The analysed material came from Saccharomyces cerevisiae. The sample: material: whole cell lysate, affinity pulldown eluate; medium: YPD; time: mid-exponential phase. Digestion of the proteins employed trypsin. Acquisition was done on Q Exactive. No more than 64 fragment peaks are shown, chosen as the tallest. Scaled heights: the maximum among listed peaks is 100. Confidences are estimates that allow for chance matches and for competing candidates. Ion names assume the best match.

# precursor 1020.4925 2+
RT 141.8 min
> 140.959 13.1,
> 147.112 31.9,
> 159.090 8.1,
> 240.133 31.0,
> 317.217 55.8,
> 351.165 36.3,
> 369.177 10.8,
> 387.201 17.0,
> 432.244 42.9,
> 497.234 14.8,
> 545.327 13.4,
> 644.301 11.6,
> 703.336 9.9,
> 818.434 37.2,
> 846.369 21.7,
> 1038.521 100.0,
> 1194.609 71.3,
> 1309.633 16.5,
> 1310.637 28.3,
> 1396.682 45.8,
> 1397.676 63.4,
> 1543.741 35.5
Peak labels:
y1	147.112
y3	317.217
y4	432.244
y5	545.327
y7	818.434
y9	1038.521
y11	1194.609
y12	1309.633
y14	1543.741
b2	240.133
b3	369.177
b4	497.234
b5	644.301
b3-H2O	351.165
internal-SWI	387.201
imm(W)	159.090
Assignment: (pyro)-QKEQFSDGVGYSWIDGLK
Est. probability: 99%
Close rivals: none in contention
Modifications: cyclisation to pyroglutamate on the N-terminus
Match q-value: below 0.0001
Species: Saccharomyces cerevisiae
Measured neutral mass: 2038.970 Da
Residues whose order the peaks leave open: Q1-K2, G8-V9, G10-Y11, S12-W13, G16-L17